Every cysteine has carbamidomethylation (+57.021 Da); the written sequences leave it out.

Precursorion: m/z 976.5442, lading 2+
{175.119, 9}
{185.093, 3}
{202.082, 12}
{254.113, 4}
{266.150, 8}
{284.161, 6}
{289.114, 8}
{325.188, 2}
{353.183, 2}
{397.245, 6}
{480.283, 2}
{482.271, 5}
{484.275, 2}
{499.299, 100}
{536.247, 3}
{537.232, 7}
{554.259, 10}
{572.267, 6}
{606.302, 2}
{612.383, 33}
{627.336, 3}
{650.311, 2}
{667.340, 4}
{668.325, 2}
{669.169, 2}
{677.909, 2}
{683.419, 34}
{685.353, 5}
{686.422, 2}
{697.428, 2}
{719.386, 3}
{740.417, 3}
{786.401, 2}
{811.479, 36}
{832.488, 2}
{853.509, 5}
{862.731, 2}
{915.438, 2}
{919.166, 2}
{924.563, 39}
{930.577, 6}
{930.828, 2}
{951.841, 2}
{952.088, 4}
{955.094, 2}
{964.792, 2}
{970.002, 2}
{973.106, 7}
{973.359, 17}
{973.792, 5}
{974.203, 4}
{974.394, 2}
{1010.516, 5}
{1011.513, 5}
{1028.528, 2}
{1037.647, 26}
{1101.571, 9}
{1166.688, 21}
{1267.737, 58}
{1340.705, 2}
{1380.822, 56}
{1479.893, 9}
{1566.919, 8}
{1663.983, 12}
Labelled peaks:
175.12  y1 +R
499.30  y4 +PNL
612.38  y5 +L
683.42  y6 +A
811.48  y7 +Q
924.56  y8 +L
1037.65  y9 +L
1166.69  y10 +E
1267.74  y11 +T
1380.82  y12 +L
1479.89  y13 +V
1566.92  y14 +S
1663.98  y15 +P
832.49  y15^2+
202.08  b2 +SN
289.11  b3 +S
572.27  b6 +PSV
685.35  b7 +L
786.40  b8 +T
915.44  b9 +E
1028.53  b10 +L
1340.71  b13 +LQA
482.27  y4-NH3
554.26  b6-H2O
667.34  b7-H2O
668.33  b7-NH3
1010.52  b10-H2O
185.09  int. SP
266.15  int. PSV-H2O
284.16  int. PSV
325.19  int. LPN
397.25  int. PSVL
484.28  int. ELLQ
627.34  int. PSVLTE
1011.51  b10-H2O M+1
ID: SNSPSVLTELLQALPNLR
Chance of being right: 99%
Molecular formula: C85H146N24O28 | Monoisotopic mass: 1951.0738 Da | Precursor error: +0.0 ppm | Intensity explained: 83% | Backbone bonds with an ion: 14 of 17 | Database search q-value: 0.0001 | Protein: histidine kinase (slr0484, Q55177) | Position in protein: 2-19 | Species: Synechocystis sp. | Precursor neutral mass: 1951.074 Da

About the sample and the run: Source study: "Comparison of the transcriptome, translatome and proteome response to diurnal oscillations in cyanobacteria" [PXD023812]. The sample originates from Synechocystis sp. PCC 6803 substr. GT-I. The sample: strain: PCC 6803 substrain GT-I; material: cells; medium: BG-11; setting: turbidostat photobioreactor, artificial day-night light regime, 7% CO2. Proteins were digested with trypsin. Fragmentation was carried out by HCD, with Q Exactive HF as the instrument.